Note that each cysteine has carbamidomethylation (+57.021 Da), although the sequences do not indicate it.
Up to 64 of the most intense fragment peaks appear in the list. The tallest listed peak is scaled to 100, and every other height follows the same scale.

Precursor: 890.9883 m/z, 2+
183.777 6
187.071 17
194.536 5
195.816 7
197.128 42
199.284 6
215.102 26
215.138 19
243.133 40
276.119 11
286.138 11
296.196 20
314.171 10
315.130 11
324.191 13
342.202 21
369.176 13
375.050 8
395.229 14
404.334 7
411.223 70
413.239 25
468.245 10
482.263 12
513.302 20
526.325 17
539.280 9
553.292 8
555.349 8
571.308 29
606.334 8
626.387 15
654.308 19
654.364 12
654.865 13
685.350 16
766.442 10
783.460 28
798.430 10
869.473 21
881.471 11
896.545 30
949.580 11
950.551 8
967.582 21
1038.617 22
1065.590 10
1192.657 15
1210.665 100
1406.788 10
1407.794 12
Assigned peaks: 276.119 y_3 +DAA | 571.308 y_6 +PVV | 243.133 b_2 +EL | 342.202 b_3 +V | 413.239 b_4 +A | 526.325 b_5 +L | 783.460 b_7 +KE | 896.545 b_8 +I | 967.582 b_9 +A | 1038.617 b_10 +A | 1210.665 b_12 +GD | 654.364 b_13^2 +P | 1406.788 b_14 +V | 553.292 y_6-H2O | 324.191 b_3-H2O | 395.229 b_4-H2O | 950.551 b_9-NH3 | 1192.657 b_12-H2O | 215.138 a_2 | 187.071 internal-DA | 197.128 internal-PV | 215.102 internal-VD | 286.138 internal-VDA | 296.196 internal-PVV | 314.171 internal-EIA | 315.130 internal-AAGD | 369.176 internal-GDPV | 411.223 internal-DPVV | 482.263 internal-PVVDA | 654.865 b_13^2 isotope | 1407.794 b_14 isotope
Peptide call: ELVALKEIAAGDPVVDAA
ID confidence: very strong
Chemical formula: C79H133N19O27 | Precursor mass error: +0.1 ppm | Explained intensity: 76% | Cleavages seen: 12 of 17 | Organism: Chaetomium thermophilum | Measured neutral mass: 1779.962 Da | Termini: one end was not made by the enzyme | Stretches of unproven order: E1-L2, K6-E7, G11-D12, D16-A18

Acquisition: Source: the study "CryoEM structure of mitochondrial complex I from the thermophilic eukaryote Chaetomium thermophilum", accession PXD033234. The biological source of the sample is Thermochaetoides thermophila. Recorded for this sample: material: purified mitochondrial complex I. enzyme=trypsin. MS instrument: Orbitrap Fusion Lumos | fragmentation: HCD.